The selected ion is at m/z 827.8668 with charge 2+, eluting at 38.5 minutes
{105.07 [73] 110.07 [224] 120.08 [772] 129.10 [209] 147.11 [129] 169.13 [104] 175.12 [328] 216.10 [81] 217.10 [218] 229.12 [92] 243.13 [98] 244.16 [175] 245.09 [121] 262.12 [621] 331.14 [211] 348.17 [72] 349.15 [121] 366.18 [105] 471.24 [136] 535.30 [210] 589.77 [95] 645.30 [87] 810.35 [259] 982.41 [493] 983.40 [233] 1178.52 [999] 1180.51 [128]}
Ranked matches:
* FNSQPVGDC[+57.0215]DFNVR | 0.99
Modified residues: carbamidomethylation on C9
Monoisotopic mass: 1653.7206 Da
Precursor mass error: -0.9 ppm
Backbone bonds with an ion: 7 of 13
From protein: mRNA-capping enzyme (RNGTT, O60942)
Residues: 367-380
Protein's organism: Homo sapiens
Measured neutral mass: 1653.719 Da
Order not fixed by the main ion series: F1-N2, P5-V6, G7-D8, C9-D10, F11-V13
Peak annotations:
y_1: 175.12
y_4: 535.30
y_6: 810.35
y_8: 982.41
y_10: 1178.52
y_10++: 589.77
b_2: 262.12
b_3: 349.15
b_2-NH3: 245.09
b_3-H2O: 331.14
internal SQ: 216.10
immonium F: 120.08

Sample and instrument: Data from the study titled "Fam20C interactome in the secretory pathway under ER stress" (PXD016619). The sample was prepared from Homo sapiens. Sample conditions: strain: HepG2; material: cells; genotype: FLAG-tagged Fam20C overexpression; extract: anti-FLAG immunoprecipitation, in-gel digest. Peptides were produced with trypsin as the protease. Spectra from Q Exactive, fragmentation method HCD.